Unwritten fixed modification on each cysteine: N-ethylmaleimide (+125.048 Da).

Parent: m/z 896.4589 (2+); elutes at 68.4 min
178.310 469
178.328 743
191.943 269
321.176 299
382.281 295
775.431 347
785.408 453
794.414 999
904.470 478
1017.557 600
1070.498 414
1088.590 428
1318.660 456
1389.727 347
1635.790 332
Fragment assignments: y3+ = 321.176 | y7+ = 775.431 | y8+ = 904.470 | y9+ = 1017.557 | y10+ = 1088.590 | y13+ = 1389.727 | y15++ = 794.414 | y15-H2O++ = 785.408
Candidate: GFPTATEALENQIVSSK - 0.99
Monoisotopic mass: 1790.9050 Da; Precursor error: -1.0 ppm; Explained intensity: 57%; Backbone bonds with an ion: 7 of 16; Order not shown by the fragments: G1-F2, P3-T4, A5-E7, N11-V14, S15-K17

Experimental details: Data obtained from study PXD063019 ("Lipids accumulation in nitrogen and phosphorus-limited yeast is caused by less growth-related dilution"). Species in the dataset: Yarrowia lipolytica and Rhodotorula toruloides. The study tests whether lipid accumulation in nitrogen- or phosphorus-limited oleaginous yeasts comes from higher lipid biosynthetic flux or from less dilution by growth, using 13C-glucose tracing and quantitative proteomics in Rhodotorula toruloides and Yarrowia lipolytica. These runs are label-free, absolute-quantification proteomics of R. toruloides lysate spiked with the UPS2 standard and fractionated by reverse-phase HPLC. Recorded for this sample: strain: IFO0880; material: cells; method: label-free data-dependent acquisition, Orbitrap Fusion Lumos. The protease here was trypsin. These are HCD spectra.